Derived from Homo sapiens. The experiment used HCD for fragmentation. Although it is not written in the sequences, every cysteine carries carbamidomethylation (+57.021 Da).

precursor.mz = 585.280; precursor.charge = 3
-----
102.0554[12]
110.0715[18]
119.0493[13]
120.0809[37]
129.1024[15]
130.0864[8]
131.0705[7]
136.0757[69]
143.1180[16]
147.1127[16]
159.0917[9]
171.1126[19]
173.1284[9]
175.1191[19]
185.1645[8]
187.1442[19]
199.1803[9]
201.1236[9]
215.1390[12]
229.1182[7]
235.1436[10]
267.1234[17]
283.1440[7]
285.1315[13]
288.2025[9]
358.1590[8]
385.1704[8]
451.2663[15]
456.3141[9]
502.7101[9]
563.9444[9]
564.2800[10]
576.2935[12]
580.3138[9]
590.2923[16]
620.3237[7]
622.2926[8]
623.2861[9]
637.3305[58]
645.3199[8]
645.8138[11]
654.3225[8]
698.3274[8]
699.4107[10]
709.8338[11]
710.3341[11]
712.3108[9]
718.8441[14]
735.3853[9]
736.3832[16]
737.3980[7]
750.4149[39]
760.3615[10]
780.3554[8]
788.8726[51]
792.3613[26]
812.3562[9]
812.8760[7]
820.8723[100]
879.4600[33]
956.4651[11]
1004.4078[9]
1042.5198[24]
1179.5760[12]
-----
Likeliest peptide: LGM[Oxidation]EQHYELGEYIR
Match confidence: 0.99
Chemical formula: C77H116N20O25S
Monoisotopic mass: 1752.8141 Da
Matched intensity: 65%
Cleavages seen: 13 of 13
Neutral mass: 1752.818 Da
Peaks accounted for: 102.0554 imm E; 110.0715 imm H; 136.0757 imm Y; 143.1180 a2; 171.1126 b2; 175.1191 y1; 288.2025 y2; 451.2663 y3; 502.7101 b8^2; 563.9444 parent-64^3; 564.2800 parent-64^3 isotope; 580.3138 y4; 590.2923 y9^2; 637.3305 y5; 645.3199 y10-18^2; 645.8138 y10-17^2; 654.3225 y10^2; 709.8338 y11-18^2; 710.3341 y11-17^2; 712.3108 b6; 718.8441 y11^2; 750.4149 y6; 760.3615 y12-64^2; 788.8726 y13-64^2; 792.3613 y12^2; 812.3562 y13-17^2; 820.8723 y13^2; 879.4600 y7; 1004.4078 b8; 1042.5198 y8; 1179.5760 y9